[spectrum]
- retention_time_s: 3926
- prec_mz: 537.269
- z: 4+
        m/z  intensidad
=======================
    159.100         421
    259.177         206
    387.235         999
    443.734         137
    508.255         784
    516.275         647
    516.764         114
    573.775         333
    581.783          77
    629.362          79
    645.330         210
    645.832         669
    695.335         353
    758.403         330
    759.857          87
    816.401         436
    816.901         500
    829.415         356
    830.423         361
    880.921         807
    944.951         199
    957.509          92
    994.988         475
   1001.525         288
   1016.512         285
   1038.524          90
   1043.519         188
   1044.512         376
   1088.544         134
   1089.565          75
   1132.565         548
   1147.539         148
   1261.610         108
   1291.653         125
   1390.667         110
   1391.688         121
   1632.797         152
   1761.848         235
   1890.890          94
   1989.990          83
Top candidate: LQQELEDKMEVEQQSRR 99%
Modifications: none
Molecular formula: C87H148N28O33S
Explained intensity: 72%
Backbone bonds with an ion: 9 of 16
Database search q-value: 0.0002
From protein: Unconventional myosin-XVIIIa (Myo18a, Q9JMH9)
Observed mass: 2145.047 Da
Order not fixed by the main ion series: L1-Q2, D7-K8, V11-R16
Peaks accounted for:
ion	m/z
z1	159.100
c2	259.177
c3	387.235
z7^2+	443.734
z8^2+	508.255
c4	516.275
z9^2+	573.775
c5	629.362
z11^2+	695.335
c6	758.403
z12^2+	759.857
z13^2+	816.401
z13^2+ M+1	816.901
z14^2+	880.921
z15^2+	944.951
c16^2+	994.988
c8	1001.525
z8+1	1016.512
c9	1132.565
c10	1261.610
z11+1	1390.667
z13+1	1632.797
z14+1	1761.848

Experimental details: Material from Mus musculus was analysed. Cross-linking mass spectrometry with the MS-cleavable cross-linker DSSO was used to map protein-protein interactions and complex architecture in synaptosome and microsome fractions from mouse hippocampus and cerebellum. Each preparation was fractionated by strong cation exchange and the later, higher-charged fractions were analysed by LC-MS. Sample details: run type: fraction series; strain: C57BL/6; material: hippocampus; extract: synaptosome fraction; treatment: DSSO cross-linking; fraction: SCX fraction 18. Digested with trypsin. The peptide ions were fragmented by ETD; the mass spectrometer was LTQ Orbitrap Elite.